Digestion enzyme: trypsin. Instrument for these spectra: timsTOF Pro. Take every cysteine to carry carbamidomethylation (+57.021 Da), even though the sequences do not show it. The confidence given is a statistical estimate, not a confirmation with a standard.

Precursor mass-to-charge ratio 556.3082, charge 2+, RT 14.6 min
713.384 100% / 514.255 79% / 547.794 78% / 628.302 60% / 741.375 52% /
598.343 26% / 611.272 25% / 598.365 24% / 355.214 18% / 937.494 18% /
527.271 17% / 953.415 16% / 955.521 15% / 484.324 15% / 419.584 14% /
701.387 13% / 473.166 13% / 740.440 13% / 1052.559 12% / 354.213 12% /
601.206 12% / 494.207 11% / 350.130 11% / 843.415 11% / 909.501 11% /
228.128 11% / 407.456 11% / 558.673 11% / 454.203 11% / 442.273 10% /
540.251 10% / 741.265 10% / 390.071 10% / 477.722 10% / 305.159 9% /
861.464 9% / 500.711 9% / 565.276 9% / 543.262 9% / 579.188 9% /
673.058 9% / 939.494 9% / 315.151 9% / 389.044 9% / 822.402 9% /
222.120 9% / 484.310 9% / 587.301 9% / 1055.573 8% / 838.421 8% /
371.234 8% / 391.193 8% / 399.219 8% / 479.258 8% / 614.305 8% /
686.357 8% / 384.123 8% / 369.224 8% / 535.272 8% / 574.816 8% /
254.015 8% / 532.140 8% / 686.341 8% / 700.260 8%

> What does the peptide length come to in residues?
The peptide is 9 residues long.

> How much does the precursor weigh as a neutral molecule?
Result 1110.602 Da; calc: (m/z − 1.00728) × 2.

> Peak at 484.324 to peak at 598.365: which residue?
A residue mass of 114.043, that of asparagine (N), matches the observed gap of 114.041.

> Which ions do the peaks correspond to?
371.234: y(3) +PVR
484.324: y(4) +L
598.365: y(5) +N
713.384: y(6) +D
955.521: y(8) +LE
514.255: b(4)
628.302: b(5) +N
741.375: b(6) +L
838.421: b(7) +P
937.494: b(8) +V
354.213: y(3)-NH3
611.272: b(5)-NH3
909.501: a(8)
547.794: prec-NH3(2+)

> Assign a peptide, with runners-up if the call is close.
{"RLEDNLPVR": "almost certain"}